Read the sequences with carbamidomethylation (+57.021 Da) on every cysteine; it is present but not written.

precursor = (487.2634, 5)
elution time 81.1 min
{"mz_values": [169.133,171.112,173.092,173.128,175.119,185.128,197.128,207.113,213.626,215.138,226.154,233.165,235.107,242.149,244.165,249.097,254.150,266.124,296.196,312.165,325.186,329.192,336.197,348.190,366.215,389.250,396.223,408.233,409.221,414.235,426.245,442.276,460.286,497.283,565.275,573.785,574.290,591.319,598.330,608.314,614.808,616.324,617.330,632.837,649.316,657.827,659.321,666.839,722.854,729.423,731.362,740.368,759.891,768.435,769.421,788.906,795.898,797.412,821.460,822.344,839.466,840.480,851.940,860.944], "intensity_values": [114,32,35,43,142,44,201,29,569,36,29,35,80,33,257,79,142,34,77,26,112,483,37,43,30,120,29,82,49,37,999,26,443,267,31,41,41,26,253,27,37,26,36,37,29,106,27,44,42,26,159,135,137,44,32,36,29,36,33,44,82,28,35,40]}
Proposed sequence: QHNSGPNSKPVVSFIAGLTAPPGR via the M+1 peak [very likely, 90%]
Modified residues: none
Chemical formula: C107H171N33O32
Monoisotopic mass: 2430.2768 Da
Intensity explained: 71%
Bond coverage: 13 of 23
Protein: Succinate--CoA ligase [ADP/GDP-forming] subunit alpha, mitochondrial (SUCLG1, P53597)
Location: 272-295
Protein's organism: Homo sapiens
Observed mass: 2431.281 Da (M+1 peak)
Fragment ions: 175.12 y1 +R, 329.19 y3 +PG, 426.25 y4 +P, 213.63 y4 2+, 497.28 y5 +A, 598.33 y6 +T, 768.44 y8 +GL, 839.47 y9 +A, 266.12 b2 +QH, 822.34 b8, 573.79 b11 2+ +KPV, 666.84 b13 2+ +VS, 740.37 b14 2+ +F, 860.94 b17 2+ +IAG, 574.29 b17 3+, 312.17 y3-NH3, 408.23 y4-H2O, 409.22 y4-NH3, 821.46 y9-H2O, 840.48 y17-NH3 2+, 249.10 b2-NH3, 565.28 b11-NH3 2+, 614.81 b12-NH3 2+, 657.83 b13-H2O 2+, 731.36 b14-H2O 2+, 851.94 b17-H2O 2+, 169.13 internal PV-CO, 171.11 internal GL, 173.09 internal TA, 185.13 internal IA, 197.13 internal PV, 207.11 internal SF-CO, 215.14 internal LT, 226.15 internal KP, 235.11 internal SF, 242.15 internal IAG, 296.20 internal PVV, 348.19 internal SFI

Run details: The sample is from Homo sapiens. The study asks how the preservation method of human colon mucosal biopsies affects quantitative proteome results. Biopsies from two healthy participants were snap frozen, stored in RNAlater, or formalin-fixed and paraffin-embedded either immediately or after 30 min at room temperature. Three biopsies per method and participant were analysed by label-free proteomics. Enzyme: trypsin. Frag. method: HCD.